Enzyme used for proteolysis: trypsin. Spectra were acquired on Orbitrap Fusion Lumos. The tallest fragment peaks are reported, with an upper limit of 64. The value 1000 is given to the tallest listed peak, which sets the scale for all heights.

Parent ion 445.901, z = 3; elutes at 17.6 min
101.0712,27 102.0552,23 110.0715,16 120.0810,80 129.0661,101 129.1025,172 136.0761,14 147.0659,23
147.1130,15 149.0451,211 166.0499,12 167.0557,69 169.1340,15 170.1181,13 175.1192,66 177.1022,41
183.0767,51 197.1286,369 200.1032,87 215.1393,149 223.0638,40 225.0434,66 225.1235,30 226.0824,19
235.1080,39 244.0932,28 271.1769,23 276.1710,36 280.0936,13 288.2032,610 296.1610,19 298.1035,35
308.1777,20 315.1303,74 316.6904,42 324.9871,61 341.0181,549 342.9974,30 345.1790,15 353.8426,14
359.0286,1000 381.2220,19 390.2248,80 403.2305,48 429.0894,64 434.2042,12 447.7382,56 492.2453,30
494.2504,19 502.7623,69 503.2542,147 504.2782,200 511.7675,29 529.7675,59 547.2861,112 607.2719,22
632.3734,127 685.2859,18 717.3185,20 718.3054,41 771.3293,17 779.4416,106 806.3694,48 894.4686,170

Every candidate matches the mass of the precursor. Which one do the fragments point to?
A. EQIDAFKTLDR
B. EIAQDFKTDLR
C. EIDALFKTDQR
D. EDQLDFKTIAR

EIAQDFKTDLR (B). Ion types: b and y; matched: 7 for A, 12 for B, 2 for C and 1 for D.

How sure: 0.99
Ion assignments:
y1 +R 175.1192
y2 +L 288.2032
y3 +D 403.2305
y4 +T 504.2782
y5 +K 632.3734
y5++ 316.6904
y6 +F 779.4416
y6++ 390.2248
y7 +D 894.4686
y7++ 447.7382
y8++ +Q 511.7675
y9++ +A 547.2861
y2-NH3 271.1769
y5-NH3++ 308.1777
y6-H2O++ 381.2220
y8-H2O++ 502.7623
y8-NH3++ 503.2542
b2-H2O 225.1235
b3-H2O 296.1610
a1 102.0552
a2 215.1393
internal AQD 315.1303
internal KTD 345.1790
internal DFKT 492.2453
immonium Q 101.0712
immonium F 120.0810